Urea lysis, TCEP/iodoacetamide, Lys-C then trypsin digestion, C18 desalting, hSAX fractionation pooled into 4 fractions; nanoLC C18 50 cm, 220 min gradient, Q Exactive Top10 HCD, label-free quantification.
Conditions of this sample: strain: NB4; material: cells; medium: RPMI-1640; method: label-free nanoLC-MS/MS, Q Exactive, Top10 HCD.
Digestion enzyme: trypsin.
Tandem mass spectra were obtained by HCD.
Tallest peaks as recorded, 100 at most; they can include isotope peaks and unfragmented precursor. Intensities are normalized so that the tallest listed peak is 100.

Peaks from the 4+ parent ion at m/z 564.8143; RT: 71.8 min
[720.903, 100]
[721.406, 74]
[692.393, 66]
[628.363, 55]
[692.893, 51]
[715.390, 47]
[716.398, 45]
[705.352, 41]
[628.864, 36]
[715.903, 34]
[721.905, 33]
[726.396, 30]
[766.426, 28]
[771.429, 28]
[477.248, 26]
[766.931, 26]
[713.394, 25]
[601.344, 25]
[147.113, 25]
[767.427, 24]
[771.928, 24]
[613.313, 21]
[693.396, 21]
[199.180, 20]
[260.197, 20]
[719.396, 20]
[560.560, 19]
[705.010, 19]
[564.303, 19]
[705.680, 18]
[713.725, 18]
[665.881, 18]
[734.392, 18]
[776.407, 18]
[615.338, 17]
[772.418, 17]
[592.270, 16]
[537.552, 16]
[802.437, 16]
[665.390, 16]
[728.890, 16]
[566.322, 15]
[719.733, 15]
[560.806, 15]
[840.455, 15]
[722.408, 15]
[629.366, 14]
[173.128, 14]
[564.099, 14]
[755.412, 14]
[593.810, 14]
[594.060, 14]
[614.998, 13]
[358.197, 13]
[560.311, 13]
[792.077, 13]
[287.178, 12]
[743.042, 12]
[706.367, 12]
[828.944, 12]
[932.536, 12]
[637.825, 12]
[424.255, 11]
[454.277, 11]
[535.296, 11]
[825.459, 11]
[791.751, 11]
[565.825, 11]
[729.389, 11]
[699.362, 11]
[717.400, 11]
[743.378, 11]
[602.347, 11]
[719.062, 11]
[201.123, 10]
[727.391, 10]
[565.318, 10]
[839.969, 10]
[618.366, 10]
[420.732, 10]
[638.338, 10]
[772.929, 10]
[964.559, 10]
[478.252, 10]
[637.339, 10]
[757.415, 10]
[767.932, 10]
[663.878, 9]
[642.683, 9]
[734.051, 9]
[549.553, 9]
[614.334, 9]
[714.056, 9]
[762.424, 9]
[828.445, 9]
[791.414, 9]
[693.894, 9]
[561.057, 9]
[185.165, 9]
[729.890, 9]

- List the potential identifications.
  1) TPRVFNTGGAPRILALDC[Carbamidomethyl]GLK: high, 99%

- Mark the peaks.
  y1 147.113 | y2 260.197 | y4 477.248 | y5 592.270 | y6 705.352 | y7 776.407 | y11++ 628.363 | y12++ 663.878 | y13++ 692.393 | y14++ 720.903 | y15++ 771.429 | y16++ 828.445 | y20+++ 719.062 | b4 454.277 | b5 601.344 | b6 715.390 | b6++ 358.197 | y15-H2O++ 762.424 | precursor-H2O++++ 560.311 | precursor-NH3++++ 560.560 | y4 isotope 478.252 | b5 isotope 602.347 | y11++ isotope 628.864 | y11++ 2nd isotope 629.366 | y13++ isotope 692.893 | y13++ 2nd isotope 693.396 | y13++ 3rd isotope 693.894 | y20+++ isotope 719.396 | y20+++ 2nd isotope 719.733 | y14++ isotope 721.406 | y14++ 2nd isotope 721.905 | y14++ 3rd isotope 722.408 | y15++ isotope 771.928 | y16++ isotope 828.944

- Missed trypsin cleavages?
  2: after R3 and R12.

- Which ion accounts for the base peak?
  The ion y14++ accounts for m/z 720.903: the last 14 residues (GGAPRILALDCGLK), charge 2+.

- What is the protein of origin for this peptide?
  Multifunctional protein CAD (CAD, P27708), residues 166 to 186.